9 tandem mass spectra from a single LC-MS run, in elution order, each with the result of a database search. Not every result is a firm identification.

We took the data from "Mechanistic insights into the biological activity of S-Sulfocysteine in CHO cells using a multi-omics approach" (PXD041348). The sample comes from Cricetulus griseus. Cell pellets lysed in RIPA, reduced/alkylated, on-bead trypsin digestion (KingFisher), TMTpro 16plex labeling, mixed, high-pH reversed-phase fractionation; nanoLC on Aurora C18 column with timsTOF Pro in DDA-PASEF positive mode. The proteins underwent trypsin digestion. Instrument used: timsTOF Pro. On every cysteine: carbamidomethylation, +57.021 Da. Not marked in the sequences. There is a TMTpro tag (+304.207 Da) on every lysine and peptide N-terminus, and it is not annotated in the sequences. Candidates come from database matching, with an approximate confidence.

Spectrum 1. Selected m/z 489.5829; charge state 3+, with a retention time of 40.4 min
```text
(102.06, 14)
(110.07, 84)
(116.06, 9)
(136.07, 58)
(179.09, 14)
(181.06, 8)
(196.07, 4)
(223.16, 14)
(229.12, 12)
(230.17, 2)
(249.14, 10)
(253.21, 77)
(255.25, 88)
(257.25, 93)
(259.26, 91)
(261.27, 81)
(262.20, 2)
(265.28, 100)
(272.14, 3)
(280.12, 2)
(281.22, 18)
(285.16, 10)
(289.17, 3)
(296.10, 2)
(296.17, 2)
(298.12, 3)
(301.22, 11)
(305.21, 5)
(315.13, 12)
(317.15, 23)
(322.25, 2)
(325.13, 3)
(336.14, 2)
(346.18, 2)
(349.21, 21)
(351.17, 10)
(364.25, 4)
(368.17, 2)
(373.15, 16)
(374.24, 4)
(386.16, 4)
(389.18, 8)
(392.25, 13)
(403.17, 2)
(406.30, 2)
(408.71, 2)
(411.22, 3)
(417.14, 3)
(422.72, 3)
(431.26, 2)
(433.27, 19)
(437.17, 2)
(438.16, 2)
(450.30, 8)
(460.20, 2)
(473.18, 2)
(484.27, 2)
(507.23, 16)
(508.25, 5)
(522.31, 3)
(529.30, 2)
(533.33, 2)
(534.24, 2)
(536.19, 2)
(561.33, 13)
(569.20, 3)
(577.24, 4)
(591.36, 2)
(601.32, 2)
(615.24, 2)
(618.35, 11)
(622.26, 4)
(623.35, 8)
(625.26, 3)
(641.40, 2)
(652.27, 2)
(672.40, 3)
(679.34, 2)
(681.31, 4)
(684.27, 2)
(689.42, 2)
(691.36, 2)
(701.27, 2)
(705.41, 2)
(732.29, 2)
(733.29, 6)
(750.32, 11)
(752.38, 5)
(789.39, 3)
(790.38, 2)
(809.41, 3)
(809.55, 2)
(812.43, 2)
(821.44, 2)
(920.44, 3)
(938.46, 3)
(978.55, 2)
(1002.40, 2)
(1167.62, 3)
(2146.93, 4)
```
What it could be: {"QQGVQDSMNR": "high, 90%"}
Annotated peaks:
y2-NH3 272.14
y2 289.17
tag ion 305.21
y3-NH3 403.17
b1 433.27
y4 507.23
a2 533.33
b2 561.33
b3-NH3 601.32
b3 618.35
y5 622.26
y6-NH3 733.29
y6 750.32

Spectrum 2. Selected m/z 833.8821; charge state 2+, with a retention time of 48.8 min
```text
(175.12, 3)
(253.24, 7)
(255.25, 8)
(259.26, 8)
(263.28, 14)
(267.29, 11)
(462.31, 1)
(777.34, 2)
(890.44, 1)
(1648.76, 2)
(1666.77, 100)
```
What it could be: {"GQGPMDEGTADER": "low, 60%", "something unlisted": "low, 40%"}
Annotated peaks:
y1 175.12
y7 777.34
b6 890.44
precursor 1666.77

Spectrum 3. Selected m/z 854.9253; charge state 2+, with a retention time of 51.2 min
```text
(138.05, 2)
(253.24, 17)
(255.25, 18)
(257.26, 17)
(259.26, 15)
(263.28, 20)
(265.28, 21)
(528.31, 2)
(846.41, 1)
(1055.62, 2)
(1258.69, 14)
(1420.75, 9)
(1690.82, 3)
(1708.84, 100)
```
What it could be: {"SQGCNDEYK": "low, 60%", "something unlisted": "low, 40%"}
Annotated peaks:
precursor-NH3^2+ 846.41
precursor 1708.84

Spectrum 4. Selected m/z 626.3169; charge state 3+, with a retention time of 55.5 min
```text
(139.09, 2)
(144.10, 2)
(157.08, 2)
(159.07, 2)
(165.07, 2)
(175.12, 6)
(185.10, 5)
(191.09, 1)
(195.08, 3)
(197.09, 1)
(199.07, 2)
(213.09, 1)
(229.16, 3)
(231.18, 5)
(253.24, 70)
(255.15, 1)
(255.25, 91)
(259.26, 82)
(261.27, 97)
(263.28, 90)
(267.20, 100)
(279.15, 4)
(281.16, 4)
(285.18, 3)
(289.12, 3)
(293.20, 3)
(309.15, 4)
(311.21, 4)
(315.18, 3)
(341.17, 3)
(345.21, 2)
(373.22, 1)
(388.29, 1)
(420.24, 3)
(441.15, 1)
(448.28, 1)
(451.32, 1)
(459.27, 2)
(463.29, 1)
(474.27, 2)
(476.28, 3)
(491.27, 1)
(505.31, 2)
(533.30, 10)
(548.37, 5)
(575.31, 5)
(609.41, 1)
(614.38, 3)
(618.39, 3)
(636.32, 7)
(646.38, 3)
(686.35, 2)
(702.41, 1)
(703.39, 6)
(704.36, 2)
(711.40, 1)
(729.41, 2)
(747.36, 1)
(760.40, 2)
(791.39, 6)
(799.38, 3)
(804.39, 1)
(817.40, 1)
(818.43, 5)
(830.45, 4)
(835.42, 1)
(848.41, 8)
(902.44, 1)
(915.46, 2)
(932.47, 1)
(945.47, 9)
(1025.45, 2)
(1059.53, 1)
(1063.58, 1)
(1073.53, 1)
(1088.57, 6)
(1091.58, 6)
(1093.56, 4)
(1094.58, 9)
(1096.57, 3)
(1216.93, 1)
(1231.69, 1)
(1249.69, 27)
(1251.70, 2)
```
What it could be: {"GNGIGDNPGSETTTPR": "high, 90%"}
Annotated peaks:
y1 175.12
y2-NH3 255.15
y3 373.22
a2 448.28
y4 474.27
b2 476.28
a3 505.31
b3 533.30
y5 575.31
a4 618.39
b4 646.38
y6-H2O 686.35
y6 704.36
y7 791.39
b6 818.43
y8 848.41
b7-NH3 915.46
b7 932.47
y9 945.47
y10 1059.53

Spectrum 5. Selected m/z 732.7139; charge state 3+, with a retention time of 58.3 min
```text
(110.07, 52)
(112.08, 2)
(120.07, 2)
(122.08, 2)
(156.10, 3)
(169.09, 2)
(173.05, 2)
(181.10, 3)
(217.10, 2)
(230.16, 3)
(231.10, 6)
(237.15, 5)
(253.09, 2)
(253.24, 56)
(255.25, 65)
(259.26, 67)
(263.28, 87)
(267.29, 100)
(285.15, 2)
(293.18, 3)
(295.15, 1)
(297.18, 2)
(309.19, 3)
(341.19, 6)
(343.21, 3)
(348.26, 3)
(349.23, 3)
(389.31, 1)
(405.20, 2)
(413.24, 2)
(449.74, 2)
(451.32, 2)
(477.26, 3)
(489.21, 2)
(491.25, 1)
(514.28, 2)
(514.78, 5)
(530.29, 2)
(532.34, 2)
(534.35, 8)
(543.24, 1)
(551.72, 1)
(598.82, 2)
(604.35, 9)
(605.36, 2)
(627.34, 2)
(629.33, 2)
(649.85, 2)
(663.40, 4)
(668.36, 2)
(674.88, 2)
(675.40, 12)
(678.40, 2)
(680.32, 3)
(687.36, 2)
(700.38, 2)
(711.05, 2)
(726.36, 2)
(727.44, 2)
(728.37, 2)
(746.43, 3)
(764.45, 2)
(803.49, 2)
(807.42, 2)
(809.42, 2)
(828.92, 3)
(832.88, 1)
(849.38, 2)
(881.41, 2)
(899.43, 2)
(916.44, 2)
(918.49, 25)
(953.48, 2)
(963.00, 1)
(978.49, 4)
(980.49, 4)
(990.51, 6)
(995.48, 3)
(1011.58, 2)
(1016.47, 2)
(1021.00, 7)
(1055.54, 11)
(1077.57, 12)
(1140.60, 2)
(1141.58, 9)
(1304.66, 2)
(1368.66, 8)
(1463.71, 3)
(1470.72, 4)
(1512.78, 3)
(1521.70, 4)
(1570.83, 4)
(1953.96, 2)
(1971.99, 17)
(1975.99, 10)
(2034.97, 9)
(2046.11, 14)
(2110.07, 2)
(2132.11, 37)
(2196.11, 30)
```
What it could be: {"AEVAAGDHPTDTEM(+15.99)K": "high, 90%"}
Annotated peaks:
immonium H 110.07
a1 348.26
y1 451.32
b3 604.35
y3-CH4SO 663.40
b4 675.40
b12-H2O^2+ 726.36
b5 746.43
b7 918.49
b8 1055.54
y7-CH4SO 1077.57
y7 1141.58
b11 1368.66
y11 1521.70

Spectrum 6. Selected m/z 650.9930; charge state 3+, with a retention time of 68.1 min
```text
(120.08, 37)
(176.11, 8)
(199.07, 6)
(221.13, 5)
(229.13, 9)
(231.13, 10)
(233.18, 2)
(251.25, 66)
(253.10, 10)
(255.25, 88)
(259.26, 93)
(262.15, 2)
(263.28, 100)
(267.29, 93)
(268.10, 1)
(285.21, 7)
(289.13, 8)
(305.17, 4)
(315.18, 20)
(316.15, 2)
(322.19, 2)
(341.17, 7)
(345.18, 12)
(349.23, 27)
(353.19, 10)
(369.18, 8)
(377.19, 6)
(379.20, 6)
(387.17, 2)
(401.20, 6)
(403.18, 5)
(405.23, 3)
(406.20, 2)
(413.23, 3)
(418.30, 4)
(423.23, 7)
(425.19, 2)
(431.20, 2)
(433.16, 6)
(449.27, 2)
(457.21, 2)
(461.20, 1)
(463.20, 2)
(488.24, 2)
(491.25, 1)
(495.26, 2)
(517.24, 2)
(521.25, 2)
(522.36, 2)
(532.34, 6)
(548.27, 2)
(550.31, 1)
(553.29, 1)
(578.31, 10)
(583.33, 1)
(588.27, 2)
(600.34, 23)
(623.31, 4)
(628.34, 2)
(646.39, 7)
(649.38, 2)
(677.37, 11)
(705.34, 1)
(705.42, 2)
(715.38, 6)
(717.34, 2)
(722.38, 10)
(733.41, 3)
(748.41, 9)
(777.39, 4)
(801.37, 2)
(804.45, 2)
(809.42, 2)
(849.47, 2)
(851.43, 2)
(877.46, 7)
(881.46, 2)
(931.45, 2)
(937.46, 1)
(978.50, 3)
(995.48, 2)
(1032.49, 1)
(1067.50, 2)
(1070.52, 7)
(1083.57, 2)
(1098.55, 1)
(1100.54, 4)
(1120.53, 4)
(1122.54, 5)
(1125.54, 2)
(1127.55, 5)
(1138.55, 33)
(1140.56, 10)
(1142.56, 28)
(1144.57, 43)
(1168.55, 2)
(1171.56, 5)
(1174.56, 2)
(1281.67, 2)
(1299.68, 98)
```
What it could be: {"INNSADTSEDPSLQR": "high, 90%"}
Annotated peaks:
b1 418.30
y8-H2O^2+ 457.21
b2 532.34
y5 600.34
b3 646.39
a4 705.42
y6 715.38
b4 733.41
b5 804.45
y8 931.45
y9 1032.49
Probable co-eluting peptide: GSEVAETFR, 2+, precursor 650.34. Ions: y2 322.19, y3 423.23, b2 449.27, b3 578.31, y5 623.31, b4 677.37, y6 722.38, b5 748.41, b6 877.46, b7 978.50

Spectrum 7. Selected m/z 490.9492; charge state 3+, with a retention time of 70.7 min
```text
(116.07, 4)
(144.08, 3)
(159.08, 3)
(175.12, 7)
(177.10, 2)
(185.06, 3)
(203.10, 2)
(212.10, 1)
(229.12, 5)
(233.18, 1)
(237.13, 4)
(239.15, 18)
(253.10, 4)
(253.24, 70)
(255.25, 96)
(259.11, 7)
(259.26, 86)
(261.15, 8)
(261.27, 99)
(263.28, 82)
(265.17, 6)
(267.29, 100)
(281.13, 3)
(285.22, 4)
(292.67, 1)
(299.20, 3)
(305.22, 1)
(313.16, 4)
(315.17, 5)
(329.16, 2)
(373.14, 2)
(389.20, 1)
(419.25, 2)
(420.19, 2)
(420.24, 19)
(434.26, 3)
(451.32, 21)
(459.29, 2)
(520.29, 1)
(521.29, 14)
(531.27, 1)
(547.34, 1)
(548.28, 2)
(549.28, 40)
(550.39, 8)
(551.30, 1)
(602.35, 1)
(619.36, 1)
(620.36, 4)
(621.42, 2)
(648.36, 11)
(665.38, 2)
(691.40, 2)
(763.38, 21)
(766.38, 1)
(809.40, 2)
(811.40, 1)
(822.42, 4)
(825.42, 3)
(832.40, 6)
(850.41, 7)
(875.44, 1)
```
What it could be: {"DEVDSAVK": "very high, 99%"}
Annotated peaks:
tag ion 305.22
b1 420.24
y1 451.32
a2 521.29
b2-H2O 531.27
b2 549.28
y2 550.39
a3 620.36
y3 621.42
b3 648.36
b4 763.38
a5 822.42
b5-H2O 832.40
b5 850.41

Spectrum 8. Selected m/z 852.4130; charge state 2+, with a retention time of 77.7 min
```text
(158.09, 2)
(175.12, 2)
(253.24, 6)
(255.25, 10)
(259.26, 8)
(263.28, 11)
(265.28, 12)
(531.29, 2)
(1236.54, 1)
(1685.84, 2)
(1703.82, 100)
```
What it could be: {"YTQETMDEAVGR": "high, 90%"}
Annotated peaks:
y1-NH3 158.09
y1 175.12
y5 531.29
y11 1236.54
precursor 1703.82

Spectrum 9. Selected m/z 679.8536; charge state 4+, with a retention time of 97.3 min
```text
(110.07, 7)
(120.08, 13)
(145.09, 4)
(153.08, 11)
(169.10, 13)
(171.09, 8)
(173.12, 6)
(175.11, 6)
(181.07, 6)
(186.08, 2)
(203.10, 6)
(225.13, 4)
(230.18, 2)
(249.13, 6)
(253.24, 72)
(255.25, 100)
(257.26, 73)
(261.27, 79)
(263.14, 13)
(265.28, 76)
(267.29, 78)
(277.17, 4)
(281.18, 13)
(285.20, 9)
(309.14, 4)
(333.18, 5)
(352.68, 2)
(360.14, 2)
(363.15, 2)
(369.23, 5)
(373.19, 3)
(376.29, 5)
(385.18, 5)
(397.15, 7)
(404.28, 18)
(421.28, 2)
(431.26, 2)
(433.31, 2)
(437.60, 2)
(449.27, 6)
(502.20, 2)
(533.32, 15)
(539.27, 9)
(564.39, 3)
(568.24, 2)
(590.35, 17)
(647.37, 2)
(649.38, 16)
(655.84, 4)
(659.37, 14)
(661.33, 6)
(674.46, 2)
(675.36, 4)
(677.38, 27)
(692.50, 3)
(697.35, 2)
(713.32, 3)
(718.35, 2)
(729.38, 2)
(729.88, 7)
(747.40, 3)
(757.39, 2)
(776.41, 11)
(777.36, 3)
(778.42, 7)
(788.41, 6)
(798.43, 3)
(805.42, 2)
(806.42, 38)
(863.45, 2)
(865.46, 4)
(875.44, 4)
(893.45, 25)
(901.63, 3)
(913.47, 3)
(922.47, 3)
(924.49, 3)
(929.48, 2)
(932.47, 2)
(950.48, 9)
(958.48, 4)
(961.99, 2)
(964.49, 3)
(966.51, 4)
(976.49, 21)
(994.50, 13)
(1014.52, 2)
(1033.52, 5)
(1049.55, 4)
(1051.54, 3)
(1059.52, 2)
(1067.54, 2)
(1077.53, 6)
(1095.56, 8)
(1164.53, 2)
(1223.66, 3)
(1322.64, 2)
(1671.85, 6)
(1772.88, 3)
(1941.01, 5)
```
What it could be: {"GSPETPATDVFSATEEGEKR": "high, 90%"}
Annotated peaks:
immonium F 120.08
b2-H2O 431.26
b2 449.27
a4 647.37
y9^2+ 655.84
b4 675.36
y10^2+ 729.38
b5 776.41
y14-H2O^2+ 913.47
y14^2+ 922.47
y15-H2O^2+ 961.99
y17-NH3^2+ 1077.53
y8 1223.66
y12 1671.85
y13 1772.88
y15 1941.01